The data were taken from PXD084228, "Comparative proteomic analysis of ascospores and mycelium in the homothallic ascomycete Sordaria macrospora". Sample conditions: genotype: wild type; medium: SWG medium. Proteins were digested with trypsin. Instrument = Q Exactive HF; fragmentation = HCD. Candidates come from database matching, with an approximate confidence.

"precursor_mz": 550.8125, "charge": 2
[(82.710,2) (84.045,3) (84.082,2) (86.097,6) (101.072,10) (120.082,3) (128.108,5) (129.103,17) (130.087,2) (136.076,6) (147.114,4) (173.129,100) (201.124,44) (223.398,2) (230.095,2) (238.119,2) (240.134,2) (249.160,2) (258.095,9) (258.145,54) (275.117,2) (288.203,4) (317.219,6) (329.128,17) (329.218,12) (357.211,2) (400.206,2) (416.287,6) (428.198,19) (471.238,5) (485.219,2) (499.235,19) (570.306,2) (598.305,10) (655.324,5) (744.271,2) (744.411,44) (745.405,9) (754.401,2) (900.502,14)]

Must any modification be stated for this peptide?
Yes, this peptide carries carbamidomethylation on C6.

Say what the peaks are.
147.114 (y1) | 317.219 (y3) | 416.287 (y4) | 744.411 (y7) | 900.502 (y9) | 201.124 (b2) | 258.145 (b3) | 357.211 (b4) | 129.103 (y1-H2O) | 130.087 (y1-NH3) | 240.134 (b3-H2O) | 173.129 (a2) | 329.218 (a4) | 329.128 (internal PC[+57.0215]A) | 428.198 (internal VPC[+57.0215]A) | 499.235 (internal PC[+57.0215]AVA) | 598.305 (internal PC[+57.0215]AVAV) | 84.082 (immonium K-NH3)

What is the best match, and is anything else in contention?
TVGVPC[+57.0215]AVAVK
Conf.: confident, 99%